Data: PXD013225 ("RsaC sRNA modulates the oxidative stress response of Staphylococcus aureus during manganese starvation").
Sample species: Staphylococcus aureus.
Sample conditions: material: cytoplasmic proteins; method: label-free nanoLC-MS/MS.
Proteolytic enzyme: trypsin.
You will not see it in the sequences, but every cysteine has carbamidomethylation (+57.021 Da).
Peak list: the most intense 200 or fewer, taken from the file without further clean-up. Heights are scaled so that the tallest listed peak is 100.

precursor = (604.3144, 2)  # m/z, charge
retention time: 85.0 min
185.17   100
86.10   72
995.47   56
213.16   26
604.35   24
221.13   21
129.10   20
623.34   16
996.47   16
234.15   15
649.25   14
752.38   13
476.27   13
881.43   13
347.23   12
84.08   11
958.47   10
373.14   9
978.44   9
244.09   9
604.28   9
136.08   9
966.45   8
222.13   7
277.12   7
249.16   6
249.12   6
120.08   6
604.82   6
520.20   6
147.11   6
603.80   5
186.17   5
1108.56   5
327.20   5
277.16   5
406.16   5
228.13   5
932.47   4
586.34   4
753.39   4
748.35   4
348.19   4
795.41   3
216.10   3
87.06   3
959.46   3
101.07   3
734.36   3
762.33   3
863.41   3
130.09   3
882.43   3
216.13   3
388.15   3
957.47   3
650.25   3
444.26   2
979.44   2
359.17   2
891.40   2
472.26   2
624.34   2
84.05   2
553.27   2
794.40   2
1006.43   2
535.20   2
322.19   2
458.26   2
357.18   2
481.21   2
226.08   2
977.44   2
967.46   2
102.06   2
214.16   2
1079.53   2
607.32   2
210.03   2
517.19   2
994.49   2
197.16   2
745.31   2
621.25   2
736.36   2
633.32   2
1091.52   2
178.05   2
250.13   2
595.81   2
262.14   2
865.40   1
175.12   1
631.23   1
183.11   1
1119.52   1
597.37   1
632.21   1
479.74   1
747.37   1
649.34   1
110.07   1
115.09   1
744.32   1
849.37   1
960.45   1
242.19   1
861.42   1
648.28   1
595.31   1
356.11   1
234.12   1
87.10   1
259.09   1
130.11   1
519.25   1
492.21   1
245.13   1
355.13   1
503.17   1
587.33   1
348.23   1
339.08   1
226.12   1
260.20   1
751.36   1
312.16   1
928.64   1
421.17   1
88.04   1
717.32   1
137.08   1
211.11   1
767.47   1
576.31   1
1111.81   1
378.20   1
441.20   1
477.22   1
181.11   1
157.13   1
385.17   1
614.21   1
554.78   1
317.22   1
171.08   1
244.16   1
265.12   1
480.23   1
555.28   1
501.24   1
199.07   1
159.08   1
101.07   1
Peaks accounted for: 185.17 = a2 | 86.10 = imm(L/I) | 995.47 = y8 | 213.16 = b2 | 129.10 = y1-H2O | 623.34 = y5 | 996.47 = y8 13C | 234.15 = y2 | 752.38 = y6 | 476.27 = y4 | 881.43 = y7 | 347.23 = y3 | 84.08 = imm(K-NH3) | 373.14 = internal NEE | 978.44 = y8-NH3 | 244.09 = internal NE | 277.12 = internal EF | 249.12 = internal EF-CO | 120.08 = imm(F) | 520.20 = internal NEEF | 147.11 = y1 | 186.17 = a2 13C | 1108.56 = y9 | 327.20 = b3 | 406.16 = internal EEF | 228.13 = internal IN | 753.39 = y6 13C | 216.10 = internal NE-CO | 87.06 = imm(N) | 863.41 = y7-H2O | 130.09 = y1-NH3 | 882.43 = y7 13C | 216.13 = y2-H2O | 388.15 = internal EEF-H2O | 979.44 = y8-NH3 13C | 624.34 = y5 13C | 84.05 = imm(E-H2O) | 535.20 = internal EEFE | 458.26 = y4-H2O | 357.18 = internal INE | 226.08 = internal NE-H2O | 102.06 = imm(E) | 214.16 = b2 13C | 1091.52 = y9-NH3 | 250.13 = internal EF-CO 13C | 595.31 = p-H2O 2+ | 87.10 = imm(L/I) 13C | 259.09 = internal EE | 130.11 = y1-H2O 13C | 519.25 = internal EFEI | 355.13 = internal NEE-H2O | 348.23 = y3 13C | 554.78 = y9 2+ | 555.28 = y9 2+ 13C
Leading candidate: VINEEFEISK
Match confidence: 99%
Other contenders: none in contention
Theoretical neutral mass: 1206.6132 Da | Mass error: +0.9 ppm | Share of listed intensity explained: 66% | Bond coverage: 9 of 9 | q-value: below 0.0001 | Source protein: Probable malate:quinone oxidoreductase 2 (mqo2, P65424) | Organism: Staphylococcus aureus | Order not shown by the fragments: none